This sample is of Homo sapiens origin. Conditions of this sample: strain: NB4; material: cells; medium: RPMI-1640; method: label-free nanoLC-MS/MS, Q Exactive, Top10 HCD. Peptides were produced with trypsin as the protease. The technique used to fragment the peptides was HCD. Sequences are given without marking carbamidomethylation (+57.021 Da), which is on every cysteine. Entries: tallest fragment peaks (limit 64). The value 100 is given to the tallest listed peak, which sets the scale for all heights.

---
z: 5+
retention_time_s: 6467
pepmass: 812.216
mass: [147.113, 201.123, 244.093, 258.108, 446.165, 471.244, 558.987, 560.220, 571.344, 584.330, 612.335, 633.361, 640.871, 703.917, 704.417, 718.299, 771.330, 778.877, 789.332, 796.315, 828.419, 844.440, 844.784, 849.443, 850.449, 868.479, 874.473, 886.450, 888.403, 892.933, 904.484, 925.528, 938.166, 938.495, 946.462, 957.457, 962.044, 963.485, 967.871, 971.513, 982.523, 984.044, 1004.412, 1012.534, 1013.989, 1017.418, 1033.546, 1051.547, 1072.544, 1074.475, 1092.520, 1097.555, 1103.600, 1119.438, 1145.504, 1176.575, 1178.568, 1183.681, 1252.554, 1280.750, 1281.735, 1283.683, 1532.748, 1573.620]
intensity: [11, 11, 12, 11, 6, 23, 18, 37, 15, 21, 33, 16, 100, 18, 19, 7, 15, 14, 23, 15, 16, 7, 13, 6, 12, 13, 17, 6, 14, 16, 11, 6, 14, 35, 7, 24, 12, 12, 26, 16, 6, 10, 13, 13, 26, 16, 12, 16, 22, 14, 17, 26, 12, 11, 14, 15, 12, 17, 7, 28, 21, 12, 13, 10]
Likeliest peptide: SGSAADTQAVADAVTYQLGFHSIELNEPPLVHTAASLFK selected as M+1 - 90%
Modified residues: none; Monoisotopic mass: 4055.0276 Da; Cleavages seen: 11 of 38; Species: Homo sapiens; Precursor neutral mass: 4056.044 Da (M+1 peak); Order taken from the database: S1-Q8, A11-D12, Y16-E27, P29-V31, H32-F38
What each peak is: y1 = 147.113; internal AAD = 258.108; y12²⁺ = 640.871; b8 = 718.299; b9-H2O = 771.330; b9 = 789.332; y8 = 874.473; b10 = 888.403; y24³⁺ = 904.484; y25³⁺ = 938.166; y25³⁺ M+1 = 938.495; b12 = 1074.475; b13 = 1145.504; y11 = 1183.681; y12 = 1280.750